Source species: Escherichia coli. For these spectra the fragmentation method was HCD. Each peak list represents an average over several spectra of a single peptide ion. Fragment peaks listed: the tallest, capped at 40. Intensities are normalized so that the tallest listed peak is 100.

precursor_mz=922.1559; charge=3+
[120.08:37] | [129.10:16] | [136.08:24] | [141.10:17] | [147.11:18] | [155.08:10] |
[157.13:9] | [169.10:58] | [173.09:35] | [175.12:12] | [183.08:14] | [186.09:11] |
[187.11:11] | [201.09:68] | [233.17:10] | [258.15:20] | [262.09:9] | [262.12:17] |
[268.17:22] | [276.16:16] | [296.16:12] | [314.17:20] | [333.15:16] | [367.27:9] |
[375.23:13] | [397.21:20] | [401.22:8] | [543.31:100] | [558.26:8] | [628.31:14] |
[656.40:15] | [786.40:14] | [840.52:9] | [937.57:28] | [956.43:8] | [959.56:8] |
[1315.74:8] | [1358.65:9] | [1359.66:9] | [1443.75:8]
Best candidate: EALFNAIAAYASNIENLPALLPAVEK with a sodium ion in place of a proton (+21.982 Da); the site is not settled
Estimated probability: 0.90
Labelled peaks: 120.08 imm(F); 129.10 y1-H2O; 136.08 imm(Y); 147.11 y1; 258.15 y2-H2O; 268.17 int(PAV); 276.16 y2; 333.15 int(FNA); 375.23 y3; 397.21 int(PAVE); 543.31 y5; 656.40 y6; 840.52 y8; 937.57 y9; 1358.65 b13; 1359.66 b13 13C